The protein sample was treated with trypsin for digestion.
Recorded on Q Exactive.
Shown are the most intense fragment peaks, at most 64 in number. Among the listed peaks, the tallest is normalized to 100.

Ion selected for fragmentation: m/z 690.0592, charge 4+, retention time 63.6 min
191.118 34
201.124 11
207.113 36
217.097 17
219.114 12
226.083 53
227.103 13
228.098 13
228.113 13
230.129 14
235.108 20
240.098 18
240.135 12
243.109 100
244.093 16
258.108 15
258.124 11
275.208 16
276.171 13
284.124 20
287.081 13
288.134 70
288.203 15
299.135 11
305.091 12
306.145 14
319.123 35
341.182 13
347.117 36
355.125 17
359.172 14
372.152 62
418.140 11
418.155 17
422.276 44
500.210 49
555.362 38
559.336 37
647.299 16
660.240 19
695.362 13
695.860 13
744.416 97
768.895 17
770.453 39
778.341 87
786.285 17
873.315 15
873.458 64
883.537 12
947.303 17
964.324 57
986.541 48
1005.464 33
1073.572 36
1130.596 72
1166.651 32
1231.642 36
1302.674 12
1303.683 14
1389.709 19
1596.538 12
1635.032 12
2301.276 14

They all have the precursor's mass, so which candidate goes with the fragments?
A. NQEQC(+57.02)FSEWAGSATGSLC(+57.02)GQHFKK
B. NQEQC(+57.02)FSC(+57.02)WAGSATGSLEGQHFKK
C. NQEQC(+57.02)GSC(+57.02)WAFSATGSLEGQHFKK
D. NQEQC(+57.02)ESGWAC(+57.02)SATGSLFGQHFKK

C, i.e. NQEQC(+57.02)GSC(+57.02)WAFSATGSLEGQHFKK.

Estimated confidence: very strong, 99%
Annotation: {"internal AF-CO": 191.118, "internal SL": 201.124, "internal FS-CO": 207.113, "internal FS-H2O": 217.097, "internal AF": 219.114, "b2-NH3": 226.083, "internal WA-CO": 230.129, "internal FS": 235.108, "internal QE-H2O": 240.098, "b2": 243.109, "internal QE": 258.108, "internal WA": 258.124, "y2": 275.208, "internal FK": 276.171, "internal C(+57.02)GS-H2O": 287.081, "internal AFS-H2O": 288.134, "internal C(+57.02)GS": 305.091, "internal AFS": 306.145, "internal C(+57.02)W-CO": 319.123, "internal C(+57.02)W": 347.117, "b3-NH3": 355.125, "b3": 372.152, "internal EQC(+57.02)": 418.140, "internal C(+57.02)WA": 418.155, "y3": 422.276, "b4": 500.210, "y4": 559.336, "b5": 660.240, "y13(2+)": 695.362, "y13(2+)+i": 695.860, "y6": 744.416, "y14(2+)": 768.895, "b7-H2O": 786.285, "y7": 873.458, "b8-NH3": 947.303, "b8": 964.324, "y8": 986.541, "y9": 1073.572, "y10": 1130.596, "y11": 1231.642, "y12": 1302.674, "y12+i": 1303.683, "y13": 1389.709}